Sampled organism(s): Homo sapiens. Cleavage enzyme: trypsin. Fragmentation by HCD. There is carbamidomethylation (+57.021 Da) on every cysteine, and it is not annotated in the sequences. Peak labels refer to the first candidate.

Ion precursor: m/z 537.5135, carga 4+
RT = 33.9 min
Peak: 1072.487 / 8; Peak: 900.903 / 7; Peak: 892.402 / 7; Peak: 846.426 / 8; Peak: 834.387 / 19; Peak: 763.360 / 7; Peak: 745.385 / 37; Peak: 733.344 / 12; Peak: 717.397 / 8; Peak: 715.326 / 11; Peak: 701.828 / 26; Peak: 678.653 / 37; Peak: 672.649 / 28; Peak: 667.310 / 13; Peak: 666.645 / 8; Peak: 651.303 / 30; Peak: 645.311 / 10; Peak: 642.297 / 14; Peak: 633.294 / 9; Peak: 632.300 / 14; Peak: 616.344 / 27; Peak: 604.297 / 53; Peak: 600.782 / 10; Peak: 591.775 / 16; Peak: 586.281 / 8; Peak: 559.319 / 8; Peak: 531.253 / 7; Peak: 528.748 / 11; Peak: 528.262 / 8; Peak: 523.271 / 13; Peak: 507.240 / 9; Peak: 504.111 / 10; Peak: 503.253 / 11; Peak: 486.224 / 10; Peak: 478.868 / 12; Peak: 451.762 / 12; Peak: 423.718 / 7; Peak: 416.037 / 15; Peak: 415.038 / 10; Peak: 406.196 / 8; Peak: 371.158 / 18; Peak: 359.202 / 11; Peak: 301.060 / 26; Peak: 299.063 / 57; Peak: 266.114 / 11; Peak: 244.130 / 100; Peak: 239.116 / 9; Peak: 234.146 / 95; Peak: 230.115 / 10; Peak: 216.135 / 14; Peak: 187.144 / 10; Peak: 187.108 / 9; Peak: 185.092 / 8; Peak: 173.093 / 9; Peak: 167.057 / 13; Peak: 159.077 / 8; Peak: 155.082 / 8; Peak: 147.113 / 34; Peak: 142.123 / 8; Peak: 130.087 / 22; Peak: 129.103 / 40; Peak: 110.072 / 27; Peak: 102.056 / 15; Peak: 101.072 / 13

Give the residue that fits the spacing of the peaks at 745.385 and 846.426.
The observed gap, 101.041, agrees with the residue mass of threonine (T), 101.048.

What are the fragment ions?
- 101.072: Imm-Q
- 102.056: Imm-E
- 110.072: Imm-H
- 129.103: y1-H2O
- 130.087: y1-NH3
- 147.113: y1
- 159.077: internal TG
- 187.144: a2
- 216.135: y2-H2O
- 230.115: internal TQ
- 234.146: y2
- 239.116: internal TH
- 359.202: internal TRT
- 371.158: internal PTGD
- 406.196: y4
- 423.718: b8²⁺
- 486.224: y9²⁺
- 507.240: y5
- 559.319: b5
- 586.281: y6-H2O
- 591.775: y11-H2O²⁺
- 600.782: y11²⁺
- 604.297: y6
- 616.344: b6
- 642.297: y12-H2O²⁺
- 651.303: y12²⁺
- 678.653: y19³⁺
- 701.828: y13²⁺
- 715.326: y7-H2O
- 733.344: y7
- 745.385: b7
- 763.360: b14-H2O²⁺
- 834.387: y8
- 846.426: b8
- 1072.487: y10

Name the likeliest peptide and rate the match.
* LTRTSGETTQTHTEPTGDSK (confidence 0.99)

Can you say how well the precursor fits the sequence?
Calculated m/z 537.5107 implies an error of +5.2 ppm.

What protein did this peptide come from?
Proliferation marker protein Ki-67 (MKI67, P46013), residues 2501 to 2520.

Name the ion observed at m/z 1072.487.
The peak at m/z 1072.487 is the ion y10, which here means the last 10 residues (THTEPTGDSK), charge 1+.